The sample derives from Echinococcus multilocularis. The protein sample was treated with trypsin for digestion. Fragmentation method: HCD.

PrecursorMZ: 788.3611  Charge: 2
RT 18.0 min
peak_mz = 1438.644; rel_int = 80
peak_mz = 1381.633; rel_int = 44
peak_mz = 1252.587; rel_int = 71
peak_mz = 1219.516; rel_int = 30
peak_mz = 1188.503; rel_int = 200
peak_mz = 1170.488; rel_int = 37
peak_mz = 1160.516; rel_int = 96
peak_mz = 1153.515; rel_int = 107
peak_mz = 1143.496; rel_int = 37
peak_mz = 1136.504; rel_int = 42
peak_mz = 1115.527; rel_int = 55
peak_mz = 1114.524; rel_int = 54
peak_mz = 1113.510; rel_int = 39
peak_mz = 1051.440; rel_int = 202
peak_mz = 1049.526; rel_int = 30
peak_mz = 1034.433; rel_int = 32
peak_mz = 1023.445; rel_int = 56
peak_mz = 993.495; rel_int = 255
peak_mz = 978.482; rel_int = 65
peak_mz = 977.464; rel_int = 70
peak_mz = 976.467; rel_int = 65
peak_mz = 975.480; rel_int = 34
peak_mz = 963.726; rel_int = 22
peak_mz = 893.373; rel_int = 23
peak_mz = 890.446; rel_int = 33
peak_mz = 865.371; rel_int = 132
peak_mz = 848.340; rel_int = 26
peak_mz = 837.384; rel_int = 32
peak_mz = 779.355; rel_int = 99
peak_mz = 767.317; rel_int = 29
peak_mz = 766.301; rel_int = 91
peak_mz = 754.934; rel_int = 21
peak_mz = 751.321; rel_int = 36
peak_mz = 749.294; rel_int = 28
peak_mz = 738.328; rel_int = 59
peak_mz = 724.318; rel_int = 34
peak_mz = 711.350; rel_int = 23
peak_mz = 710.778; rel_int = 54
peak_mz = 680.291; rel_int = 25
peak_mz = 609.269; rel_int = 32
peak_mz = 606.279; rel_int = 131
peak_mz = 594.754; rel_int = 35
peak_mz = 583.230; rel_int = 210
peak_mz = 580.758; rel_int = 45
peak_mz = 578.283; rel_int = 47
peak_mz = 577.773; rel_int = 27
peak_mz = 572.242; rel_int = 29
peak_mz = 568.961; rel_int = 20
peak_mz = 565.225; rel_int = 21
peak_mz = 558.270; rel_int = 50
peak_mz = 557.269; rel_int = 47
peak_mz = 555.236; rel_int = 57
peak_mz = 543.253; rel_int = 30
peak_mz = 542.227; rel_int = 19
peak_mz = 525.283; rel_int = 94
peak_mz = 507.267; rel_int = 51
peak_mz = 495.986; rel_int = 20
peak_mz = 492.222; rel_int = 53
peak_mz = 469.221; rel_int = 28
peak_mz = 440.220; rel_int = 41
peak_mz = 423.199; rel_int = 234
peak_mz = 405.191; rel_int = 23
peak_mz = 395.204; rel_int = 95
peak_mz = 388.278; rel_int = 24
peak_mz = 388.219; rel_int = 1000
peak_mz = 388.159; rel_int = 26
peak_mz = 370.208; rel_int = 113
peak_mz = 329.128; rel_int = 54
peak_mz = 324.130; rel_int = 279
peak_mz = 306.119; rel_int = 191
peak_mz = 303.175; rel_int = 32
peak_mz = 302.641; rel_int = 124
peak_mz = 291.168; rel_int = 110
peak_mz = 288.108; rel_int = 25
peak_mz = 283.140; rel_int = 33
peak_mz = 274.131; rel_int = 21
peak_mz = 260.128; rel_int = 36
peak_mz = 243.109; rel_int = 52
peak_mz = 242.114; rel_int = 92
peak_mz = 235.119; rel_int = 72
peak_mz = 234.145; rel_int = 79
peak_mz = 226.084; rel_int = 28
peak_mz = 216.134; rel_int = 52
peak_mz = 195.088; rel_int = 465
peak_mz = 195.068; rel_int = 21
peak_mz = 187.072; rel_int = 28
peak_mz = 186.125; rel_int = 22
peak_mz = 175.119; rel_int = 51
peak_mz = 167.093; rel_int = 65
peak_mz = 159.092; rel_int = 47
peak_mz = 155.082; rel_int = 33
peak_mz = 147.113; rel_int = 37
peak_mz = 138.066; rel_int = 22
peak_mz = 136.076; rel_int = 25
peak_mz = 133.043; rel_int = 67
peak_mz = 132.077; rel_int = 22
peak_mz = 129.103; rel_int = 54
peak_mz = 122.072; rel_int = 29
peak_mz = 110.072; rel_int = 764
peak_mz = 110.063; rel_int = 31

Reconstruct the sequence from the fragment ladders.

The precursor is at m/z 788.3611, its charge is 2+, and its neutral mass is 1574.708 Da.

For the y series, read from the C-terminus and start from water plus a proton (19.018):
y1 147.113: +128.095 = K
y2 234.145: +87.032 = S
y3 291.168: +57.023 = G
y4 388.219: +97.051 = P
y5 525.283: +137.064 = H
y6 711.350: +186.067 = W
y? 993.495: +282.145 = a gap, left open
y? 1153.515: +160.020 = C(+57.02)
y? 1252.587: +99.072 = V
y? 1381.633: +129.046 = E
y? 1438.644: +57.011 = G
Intact peptide (MH+) less the final y ion: 137.07 = H

b ladder (N-terminus first), start = proton (1.007):
b2 195.088: +194.081 = tentatively G + H, order unknown
b3 324.130: +129.042 = E
b4 423.199: +99.069 = V
b5 583.230: +160.031 = C(+57.02)
b6 680.291: +97.061 = P
b7 751.321: +71.030 = A
b8 865.371: +114.050 = N
b9 1051.440: +186.069 = W
b10 1188.503: +137.063 = H

Result: HGEVC[Carbamidomethyl]PANWHPGSK, 1574.705 Da (calculated).

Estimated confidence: 0.99
Peak identities:
  110.072 immonium H
  129.103 y1-H2O
  133.043 immonium C(cam)
  147.113 y1
  155.082 internal PG
  159.092 immonium W
  167.093 a2
  187.072 internal GE
  195.088 b2
  216.134 y2-H2O
  234.145 y2
  235.119 internal HP
  242.114 internal PGS
  283.140 internal PAN
  291.168 y3
  306.119 b3-H2O
  324.130 b3
  329.128 internal C[Carbamidomethyl]PA
  370.208 y4-H2O
  388.219 y4
  395.204 a4
  405.191 b4-H2O
  423.199 b4
  469.221 internal PANW
  507.267 y5-H2O
  525.283 y5
  555.236 a5
  565.225 b5-H2O
  583.230 b5
  594.754 b10(2+)
  606.279 internal PANWH
  680.291 b6
  711.350 y6
  751.321 b7
  779.355 p-H2O(2+)
  848.340 b8-NH3
  865.371 b8
  975.480 y9-H2O
  976.467 y9-NH3
  977.464 y9-NH3 iso1
  993.495 y9
  1023.445 a9
  1051.440 b9
  1136.504 y10-NH3
  1153.515 y10
  1170.488 b10-H2O
  1188.503 b10
  1252.587 y11
  1381.633 y12
  1438.644 y13